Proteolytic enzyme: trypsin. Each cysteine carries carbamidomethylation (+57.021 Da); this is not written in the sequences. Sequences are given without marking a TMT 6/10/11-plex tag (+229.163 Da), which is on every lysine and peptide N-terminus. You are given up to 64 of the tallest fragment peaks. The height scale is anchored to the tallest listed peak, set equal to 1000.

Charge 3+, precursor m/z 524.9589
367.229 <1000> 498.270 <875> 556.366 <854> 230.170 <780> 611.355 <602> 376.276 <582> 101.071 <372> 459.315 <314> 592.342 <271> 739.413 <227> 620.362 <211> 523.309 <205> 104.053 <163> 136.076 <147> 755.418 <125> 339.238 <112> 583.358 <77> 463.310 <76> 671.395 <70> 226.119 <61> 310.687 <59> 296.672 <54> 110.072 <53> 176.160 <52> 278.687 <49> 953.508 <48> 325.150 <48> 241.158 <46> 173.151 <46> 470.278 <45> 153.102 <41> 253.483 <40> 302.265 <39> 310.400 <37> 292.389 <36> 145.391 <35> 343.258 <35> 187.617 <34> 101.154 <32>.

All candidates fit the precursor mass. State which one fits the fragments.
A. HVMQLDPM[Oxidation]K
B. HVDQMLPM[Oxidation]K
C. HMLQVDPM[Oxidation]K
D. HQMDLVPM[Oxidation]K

C, peptide HMLQVDPM[Oxidation]K. Count the b and y ions that match: 6 for A, 6 for B, 9 for C and 6 for D.

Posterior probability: 0.99
Peak annotations: 376.28 y1, 523.31 y2, 620.36 y3, 310.69 y3++, 367.23 b1, 498.27 b2, 611.36 b3, 739.41 b4, 953.51 b6, 459.32 y2-CH4SO, 556.37 y3-CH4SO, 278.69 y3-CH4SO++, 671.40 y4-CH4SO, 339.24 a1, 470.28 a2, 583.36 a3, 101.07 imm Q, 104.05 imm M, 110.07 imm H, 230.17 intact tag